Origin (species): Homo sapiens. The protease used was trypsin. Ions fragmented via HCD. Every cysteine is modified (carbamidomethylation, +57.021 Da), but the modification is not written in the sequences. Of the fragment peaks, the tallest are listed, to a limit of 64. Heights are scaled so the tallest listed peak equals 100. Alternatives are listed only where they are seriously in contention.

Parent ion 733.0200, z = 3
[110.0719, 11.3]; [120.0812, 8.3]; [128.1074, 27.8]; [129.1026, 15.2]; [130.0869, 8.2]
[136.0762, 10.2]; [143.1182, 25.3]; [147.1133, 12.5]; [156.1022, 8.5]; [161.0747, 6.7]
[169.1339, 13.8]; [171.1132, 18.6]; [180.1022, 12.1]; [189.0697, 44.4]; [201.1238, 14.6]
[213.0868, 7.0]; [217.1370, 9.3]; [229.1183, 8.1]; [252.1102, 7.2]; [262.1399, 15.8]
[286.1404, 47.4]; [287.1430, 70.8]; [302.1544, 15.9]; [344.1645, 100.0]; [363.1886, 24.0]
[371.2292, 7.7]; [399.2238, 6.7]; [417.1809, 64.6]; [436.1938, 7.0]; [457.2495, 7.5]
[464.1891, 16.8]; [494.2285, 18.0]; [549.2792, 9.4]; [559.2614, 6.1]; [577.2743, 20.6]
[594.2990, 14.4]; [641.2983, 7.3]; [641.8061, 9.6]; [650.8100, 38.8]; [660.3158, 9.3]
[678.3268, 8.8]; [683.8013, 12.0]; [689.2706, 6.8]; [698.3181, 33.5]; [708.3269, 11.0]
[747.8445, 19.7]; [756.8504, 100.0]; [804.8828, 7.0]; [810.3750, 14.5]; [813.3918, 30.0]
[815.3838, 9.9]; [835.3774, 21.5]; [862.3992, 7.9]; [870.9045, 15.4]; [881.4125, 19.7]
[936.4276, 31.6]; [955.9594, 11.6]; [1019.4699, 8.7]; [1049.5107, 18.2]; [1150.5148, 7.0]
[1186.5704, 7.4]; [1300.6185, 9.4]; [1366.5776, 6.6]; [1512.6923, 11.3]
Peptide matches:
  [+42.0106]-IMGLDLPDGGHLTHGFMTDK, probability 99%
Cleavages seen: 18 of 19 | Protein match: Serine hydroxymethyltransferase, cytosolic (SHMT1, P34896) | Residues: 138-157 | Precursor neutral mass: 2196.038 Da
What each peak is:
110.0719 H immonium
120.0812 F immonium
128.1074 a1
129.1026 y1-H2O
130.0869 y1-NH3
143.1182 internal-GL-CO
147.1133 y1
156.1022 b1
161.0747 internal-MG-CO
171.1132 internal-GL
189.0697 internal-MG
201.1238 internal-LD-CO
213.0868 internal-PD
229.1183 internal-LD
252.1102 internal-GGH
262.1399 y2
286.1404 internal-GLD
287.1430 b2
302.1544 internal-MGL
344.1645 b3
363.1886 y3
399.2238 internal-GLDL
417.1809 internal-MGLD
457.2495 b4
464.1891 internal-PDGGH
494.2285 y4
577.2743 internal-PDGGHL
641.2983 y5
641.8061 y12-H2O^2
650.8100 y12^2
698.3181 y6
708.3269 y13^2
747.8445 y14-H2O^2
756.8504 y14^2
804.8828 y15-NH3^2
813.3918 y15^2
835.3774 y7
862.3992 y16-NH3^2
870.9045 y16^2
936.4276 y8
955.9594 y18^2
1049.5107 y9
1186.5704 y10
1300.6185 y12
1512.6923 y14